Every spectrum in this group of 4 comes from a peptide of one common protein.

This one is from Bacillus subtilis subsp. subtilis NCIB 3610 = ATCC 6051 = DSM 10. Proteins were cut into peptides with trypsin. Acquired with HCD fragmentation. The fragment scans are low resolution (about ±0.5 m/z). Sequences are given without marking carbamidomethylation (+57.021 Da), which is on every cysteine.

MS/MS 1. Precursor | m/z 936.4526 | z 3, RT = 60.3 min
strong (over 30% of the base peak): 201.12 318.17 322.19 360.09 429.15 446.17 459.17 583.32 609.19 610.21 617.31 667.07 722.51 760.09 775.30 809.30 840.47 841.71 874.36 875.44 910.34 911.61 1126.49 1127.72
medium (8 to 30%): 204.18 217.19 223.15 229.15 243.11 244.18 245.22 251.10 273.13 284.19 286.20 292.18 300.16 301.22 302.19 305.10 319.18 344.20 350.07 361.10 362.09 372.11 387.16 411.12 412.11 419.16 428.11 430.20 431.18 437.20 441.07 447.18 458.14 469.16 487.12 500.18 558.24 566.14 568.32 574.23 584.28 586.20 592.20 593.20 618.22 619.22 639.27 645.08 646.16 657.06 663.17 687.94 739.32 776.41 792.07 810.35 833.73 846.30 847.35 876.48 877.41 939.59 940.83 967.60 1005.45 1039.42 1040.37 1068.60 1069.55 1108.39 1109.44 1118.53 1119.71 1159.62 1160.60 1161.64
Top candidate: DLENFRVPFDVWYSETSLYQNGK
Match confidence: 0.99
Identified fragments: {"a2": 201.12, "y2": 204.18, "b2": 229.15, "y3": 318.17, "y4": 446.17, "y4 iso1": 447.18, "y5-NH3": 592.20, "y5": 609.19, "y5 iso1": 610.21, "b10²⁺": 617.31, "b11²⁺": 667.07, "y6": 722.51, "b12²⁺": 760.09, "b6": 775.30, "b6 iso1": 776.41, "y7": 809.30, "y7 iso1": 810.35, "b13²⁺": 841.71, "b7": 874.36, "b7 iso1": 875.44, "y8": 910.34, "y16²⁺": 967.60, "y9": 1039.42, "y9 iso1": 1040.37, "y10-NH3": 1109.44, "b9": 1118.53, "y10": 1126.49}

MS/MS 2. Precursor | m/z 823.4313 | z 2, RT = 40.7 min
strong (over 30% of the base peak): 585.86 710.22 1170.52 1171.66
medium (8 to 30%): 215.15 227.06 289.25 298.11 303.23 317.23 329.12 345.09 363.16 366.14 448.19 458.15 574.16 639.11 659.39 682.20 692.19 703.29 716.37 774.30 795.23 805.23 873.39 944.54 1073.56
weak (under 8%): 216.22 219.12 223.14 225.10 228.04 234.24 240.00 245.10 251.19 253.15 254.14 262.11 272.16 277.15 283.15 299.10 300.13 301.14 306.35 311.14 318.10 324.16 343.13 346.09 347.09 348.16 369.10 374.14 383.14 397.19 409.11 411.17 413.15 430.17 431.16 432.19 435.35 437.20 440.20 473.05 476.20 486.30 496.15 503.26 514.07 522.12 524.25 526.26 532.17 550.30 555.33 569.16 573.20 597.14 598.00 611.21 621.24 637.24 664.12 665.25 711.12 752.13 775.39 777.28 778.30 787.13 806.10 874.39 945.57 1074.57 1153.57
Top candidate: TIGGFPEAVAEAAEKR
Match confidence: 0.99
Identified fragments: {"b2": 215.15, "b3": 272.16, "a4": 301.14, "y2": 303.23, "b4-H2O": 311.14, "b4": 329.12, "a5": 448.19, "b5-H2O": 458.15, "b5": 476.20, "y4": 503.26, "b6-H2O": 555.33, "b6": 573.20, "y5": 574.16, "y11²⁺": 585.86, "y12²⁺": 659.39, "y6": 703.29, "y14²⁺": 716.37, "y7": 774.30, "y7 iso1": 775.39, "y8": 873.39, "y8 iso1": 874.39, "y9": 944.54, "y9 iso1": 945.57, "y10": 1073.56, "y10 iso1": 1074.57, "y11": 1170.52, "y11 iso1": 1171.66}

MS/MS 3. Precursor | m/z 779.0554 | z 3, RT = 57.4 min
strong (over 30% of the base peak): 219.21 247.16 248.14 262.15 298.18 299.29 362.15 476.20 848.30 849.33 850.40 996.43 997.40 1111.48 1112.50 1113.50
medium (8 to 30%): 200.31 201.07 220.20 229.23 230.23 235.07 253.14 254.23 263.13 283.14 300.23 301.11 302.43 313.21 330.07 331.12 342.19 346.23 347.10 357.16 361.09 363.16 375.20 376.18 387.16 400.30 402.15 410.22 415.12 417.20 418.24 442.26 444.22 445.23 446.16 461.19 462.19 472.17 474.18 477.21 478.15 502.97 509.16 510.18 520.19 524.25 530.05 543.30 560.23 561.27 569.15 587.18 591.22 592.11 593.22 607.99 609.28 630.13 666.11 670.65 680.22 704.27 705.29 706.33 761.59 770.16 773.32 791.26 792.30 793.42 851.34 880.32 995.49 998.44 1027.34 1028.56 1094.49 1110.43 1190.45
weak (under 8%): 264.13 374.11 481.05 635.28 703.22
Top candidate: LDIAGPGFINFYM[Oxidation]NNQYLTK
Match confidence: 0.98
Identified fragments: {"a2": 201.07, "b2": 229.23, "y2": 248.14, "b3": 342.19, "y3": 361.09, "y4": 524.25, "y5-NH3": 635.28, "precursor-H2O³⁺": 773.32, "y7": 880.32, "y17²⁺": 997.40, "y8": 1027.34, "y19²⁺": 1111.48, "y9": 1190.45}

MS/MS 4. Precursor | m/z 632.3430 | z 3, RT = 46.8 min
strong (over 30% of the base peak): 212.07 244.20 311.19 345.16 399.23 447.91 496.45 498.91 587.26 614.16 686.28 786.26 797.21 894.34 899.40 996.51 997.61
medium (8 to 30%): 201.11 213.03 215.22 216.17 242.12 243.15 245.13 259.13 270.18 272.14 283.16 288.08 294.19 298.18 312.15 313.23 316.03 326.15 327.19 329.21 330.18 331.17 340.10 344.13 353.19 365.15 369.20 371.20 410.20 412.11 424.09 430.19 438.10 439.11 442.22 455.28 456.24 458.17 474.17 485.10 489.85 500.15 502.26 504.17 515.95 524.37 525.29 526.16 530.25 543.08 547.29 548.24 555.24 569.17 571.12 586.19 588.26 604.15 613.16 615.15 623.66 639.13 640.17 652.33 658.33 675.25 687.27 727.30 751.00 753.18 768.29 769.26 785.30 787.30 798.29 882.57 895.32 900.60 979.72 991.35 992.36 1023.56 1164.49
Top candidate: AGLAEESQIPNVVLETPK
Match confidence: 0.99
Identified fragments: {"b3": 242.12, "y2": 244.20, "y3": 345.16, "b5": 442.22, "y4": 474.17, "b10-H2O²⁺ or y9-H2O²⁺": 489.85, "y9²⁺ or b10²⁺": 498.91, "y10²⁺": 555.24, "b6": 571.12, "y5": 587.26, "y5 iso1": 588.26, "b7": 658.33, "y6": 686.28, "y6 iso1": 687.27, "y13²⁺": 727.30, "b8": 786.26, "b8 iso1": 787.30, "b9 or y8": 899.40, "y9": 996.51, "y9 iso1": 997.61}

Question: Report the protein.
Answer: Arginine--tRNA ligase (argS, P46906).

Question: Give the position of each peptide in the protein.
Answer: AGLAEESQIPNVVLETPK (22-39), LDIAGPGFINFYMNNQYLTK (83-102), DLENFRVPFDVWYSETSLYQNGK (249-271), TIGGFPEAVAEAAEKR (478-493).

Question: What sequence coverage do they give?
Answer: The protein has 556 residues and they cover 77 of them (14%).